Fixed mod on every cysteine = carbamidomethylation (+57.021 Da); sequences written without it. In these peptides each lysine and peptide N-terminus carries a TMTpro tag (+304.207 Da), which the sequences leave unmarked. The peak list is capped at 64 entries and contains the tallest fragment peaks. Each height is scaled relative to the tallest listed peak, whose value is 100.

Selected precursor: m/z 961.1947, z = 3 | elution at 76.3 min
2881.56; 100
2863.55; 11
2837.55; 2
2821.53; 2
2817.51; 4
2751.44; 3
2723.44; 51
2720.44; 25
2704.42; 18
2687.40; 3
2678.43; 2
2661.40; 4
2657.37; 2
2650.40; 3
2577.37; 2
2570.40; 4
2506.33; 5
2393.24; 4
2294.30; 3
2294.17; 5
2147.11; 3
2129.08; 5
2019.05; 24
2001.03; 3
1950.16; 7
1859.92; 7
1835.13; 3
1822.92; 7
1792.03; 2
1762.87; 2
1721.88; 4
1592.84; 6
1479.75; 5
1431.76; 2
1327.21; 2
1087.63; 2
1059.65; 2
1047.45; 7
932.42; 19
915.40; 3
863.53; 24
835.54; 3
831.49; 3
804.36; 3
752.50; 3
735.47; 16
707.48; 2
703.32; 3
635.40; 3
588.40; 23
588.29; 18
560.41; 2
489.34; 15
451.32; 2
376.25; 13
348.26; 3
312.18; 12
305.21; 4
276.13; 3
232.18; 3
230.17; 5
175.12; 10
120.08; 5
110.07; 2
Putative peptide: ALVFQPVTELKDQTDFEHR
Confidence: 0.99
Molecular formula: C118[13C]14H207N29[15N]4O38
Mass error: -0.3 ppm
Explained intensity: 70%
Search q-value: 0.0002
From protein: ATP-dependent 6-phosphofructokinase, muscle type (Pfkm, P47858)
Neutral mass: 2880.562 Da
Stretches of unproven order: P6-V7, F16-E17
Interpreted peaks:
2881.56; 100 <parent>
2863.55; 11 <unknown>
2837.55; 2 <unknown>
2821.53; 2 <unknown>
2817.51; 4 <unknown>
2751.44; 3 <unknown>
2723.44; 51 <unknown>
2720.44; 25 <unknown>
2704.42; 18 <unknown>
2687.40; 3 <unknown>
2678.43; 2 <unknown>
2661.40; 4 <unknown>
2657.37; 2 <unknown>
2650.40; 3 <unknown>
2577.37; 2 <unknown>
2570.40; 4 <b17>
2506.33; 5 <y18>
2393.24; 4 <y17>
2294.30; 3 <b15>
2294.17; 5 <y16>
2147.11; 3 <y15>
2129.08; 5 <y15-18>
2019.05; 24 <y14>
2001.03; 3 <y14-18>
1950.16; 7 <b12>
1859.92; 7 <unknown>
1835.13; 3 <b11>
1822.92; 7 <y12>
1792.03; 2 <unknown>
1762.87; 2 <unknown>
1721.88; 4 <y11>
1592.84; 6 <y10>
1479.75; 5 <y9>
1431.76; 2 <unknown>
1327.21; 2 <unknown>
1087.63; 2 <unknown>
1059.65; 2 <b7>
1047.45; 7 <y8>
932.42; 19 <y7>
915.40; 3 <y7-17>
863.53; 24 <b5>
835.54; 3 <a5>
831.49; 3 <unknown>
804.36; 3 <y6>
752.50; 3 <unknown>
735.47; 16 <b4>
707.48; 2 <a4>
703.32; 3 <y5>
635.40; 3 <unknown>
588.40; 23 <b3>
588.29; 18 <y4>
560.41; 2 <a3>
489.34; 15 <b2>
451.32; 2 <unknown>
376.25; 13 <b1>
348.26; 3 <a1>
312.18; 12 <y2>
305.21; 4 <whole tag>
276.13; 3 <internal-FQ>
232.18; 3 <unknown>
230.17; 5 <unknown>
175.12; 10 <y1>
120.08; 5 <imm. F>
110.07; 2 <imm. H>

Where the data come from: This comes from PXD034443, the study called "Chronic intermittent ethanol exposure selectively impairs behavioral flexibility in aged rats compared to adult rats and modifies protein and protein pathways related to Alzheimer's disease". Species: Rattus norvegicus. Digested with trypsin. Instrument | Q Exactive HF.